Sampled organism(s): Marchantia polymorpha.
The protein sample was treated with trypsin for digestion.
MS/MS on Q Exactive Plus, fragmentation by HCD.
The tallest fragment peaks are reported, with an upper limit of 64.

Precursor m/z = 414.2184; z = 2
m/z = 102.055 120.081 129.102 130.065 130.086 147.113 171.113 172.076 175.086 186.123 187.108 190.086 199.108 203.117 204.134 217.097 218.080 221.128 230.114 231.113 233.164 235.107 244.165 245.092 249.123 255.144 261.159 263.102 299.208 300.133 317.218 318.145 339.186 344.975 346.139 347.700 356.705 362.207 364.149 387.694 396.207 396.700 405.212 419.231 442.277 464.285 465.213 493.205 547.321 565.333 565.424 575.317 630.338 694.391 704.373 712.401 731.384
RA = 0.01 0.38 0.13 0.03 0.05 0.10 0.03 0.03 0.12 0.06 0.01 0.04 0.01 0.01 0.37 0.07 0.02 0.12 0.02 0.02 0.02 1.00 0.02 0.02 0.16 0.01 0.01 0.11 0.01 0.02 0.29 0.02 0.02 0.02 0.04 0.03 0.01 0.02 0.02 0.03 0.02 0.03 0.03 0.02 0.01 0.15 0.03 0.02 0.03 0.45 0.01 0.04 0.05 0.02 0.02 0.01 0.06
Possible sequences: {"DFTFLGK": "very high"}
Molecular formula: C40H58N8O11 | Calculated monoisotopic mass: 826.4225 Da | Share of listed intensity explained: 83% | Order not shown by the fragments: none
Marked peaks:
120.081 → immonium F
129.102 → y(1)-H2O
130.086 → y(1)-NH3
147.113 → y(1)
171.113 → int(LG)
186.123 → y(2)-H2O
187.108 → y(2)-NH3
204.134 → y(2)
221.128 → int(FT-CO)
231.113 → int(FT-H2O)
233.164 → int(FL-CO)
235.107 → a(2)
245.092 → b(2)-H2O
249.123 → int(FT)
261.159 → int(FL)
263.102 → b(2)
299.208 → y(3)-H2O
317.218 → y(3)
346.139 → b(3)-H2O
347.700 → y(6)-H2O(2+)
356.705 → y(6)(2+)
362.207 → int(TFL)
364.149 → b(3)
405.212 → precursor-H2O(2+)
419.231 → int(TFLG)
464.285 → y(4)
493.205 → b(4)-H2O
547.321 → y(5)-H2O
565.333 → y(5)
694.391 → y(6)-H2O
712.401 → y(6)